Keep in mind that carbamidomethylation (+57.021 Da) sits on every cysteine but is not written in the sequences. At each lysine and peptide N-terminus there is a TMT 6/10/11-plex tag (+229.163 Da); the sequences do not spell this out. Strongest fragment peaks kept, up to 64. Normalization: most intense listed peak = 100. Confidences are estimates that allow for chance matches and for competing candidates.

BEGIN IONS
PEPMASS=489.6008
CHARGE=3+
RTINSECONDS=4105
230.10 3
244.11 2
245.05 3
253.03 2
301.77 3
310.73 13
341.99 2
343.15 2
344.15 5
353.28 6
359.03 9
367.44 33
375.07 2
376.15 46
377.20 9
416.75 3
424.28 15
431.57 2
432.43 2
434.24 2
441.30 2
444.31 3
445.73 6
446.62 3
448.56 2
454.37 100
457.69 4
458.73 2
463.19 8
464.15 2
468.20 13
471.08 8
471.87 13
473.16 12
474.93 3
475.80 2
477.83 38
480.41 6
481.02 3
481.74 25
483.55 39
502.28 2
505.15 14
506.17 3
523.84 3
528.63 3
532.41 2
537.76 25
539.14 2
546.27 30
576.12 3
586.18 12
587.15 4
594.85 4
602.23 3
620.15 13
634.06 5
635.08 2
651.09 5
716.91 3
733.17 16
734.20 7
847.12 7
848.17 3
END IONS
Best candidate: IQDFNDEK (near certain, 99%)
Chemical formula: C59[13C]8H105N13[15N]2O21; Calculated mass: 1465.7819 Da; Precursor error: -0.9 ppm; Explained intensity: 45%; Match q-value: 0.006; Protein's organism: Mus musculus; Order not fixed by the main ion series: none
Matched peaks:
m/z 310.73: y3++
m/z 343.15: b1
m/z 367.44: y4++ or b4++
m/z 376.15: y1
m/z 377.20: y1 M+1
m/z 424.28: b5++
m/z 471.08: b2
m/z 481.74: b6++
m/z 483.55: parent-H2O+++
m/z 505.15: y2
m/z 506.17: y2 M+1
m/z 546.27: b7++
m/z 586.18: b3
m/z 587.15: b3 M+1
m/z 620.15: y3
m/z 733.17: b4

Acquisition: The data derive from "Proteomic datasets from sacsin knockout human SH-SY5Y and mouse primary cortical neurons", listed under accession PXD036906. The biological material was derived from Mus musculus. Proteins were digested with trypsin. Fragmentation used: CID. The fragment scans are low resolution (about ±0.5 m/z).